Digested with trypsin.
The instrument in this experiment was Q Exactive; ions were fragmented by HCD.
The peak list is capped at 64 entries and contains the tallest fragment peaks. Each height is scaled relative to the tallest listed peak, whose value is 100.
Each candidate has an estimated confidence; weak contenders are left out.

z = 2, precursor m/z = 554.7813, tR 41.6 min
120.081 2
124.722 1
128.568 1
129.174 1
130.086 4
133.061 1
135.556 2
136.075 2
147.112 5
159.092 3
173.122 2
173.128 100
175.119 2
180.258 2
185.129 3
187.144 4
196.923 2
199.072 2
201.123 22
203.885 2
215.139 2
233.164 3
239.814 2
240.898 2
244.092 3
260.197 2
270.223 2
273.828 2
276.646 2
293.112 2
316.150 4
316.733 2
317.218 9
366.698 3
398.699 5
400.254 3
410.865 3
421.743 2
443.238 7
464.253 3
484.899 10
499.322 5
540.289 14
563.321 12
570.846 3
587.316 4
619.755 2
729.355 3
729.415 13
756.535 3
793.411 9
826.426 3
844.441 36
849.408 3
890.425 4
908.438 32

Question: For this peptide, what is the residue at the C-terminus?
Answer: The residue is lysine (K).

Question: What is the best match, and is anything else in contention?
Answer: SLDTEVM[Oxidation]GLK 99%

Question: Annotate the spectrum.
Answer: 173.128 a2, 844.441 y8-CH4SO, 908.438 y8, 201.123 b2, 729.415 y7-CH4SO, 563.321 y5, 793.411 y7, 317.218 y3, 147.112 y1, 499.322 y5-CH4SO, 316.150 b3, 890.425 y8-H2O, 130.086 y1-NH3, 400.254 y4-CH4SO, 464.253 y4, 260.197 y2

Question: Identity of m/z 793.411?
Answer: The ion observed at m/z 793.411 is y7. It represents the last 7 residues (TEVMGLK), charge 1+.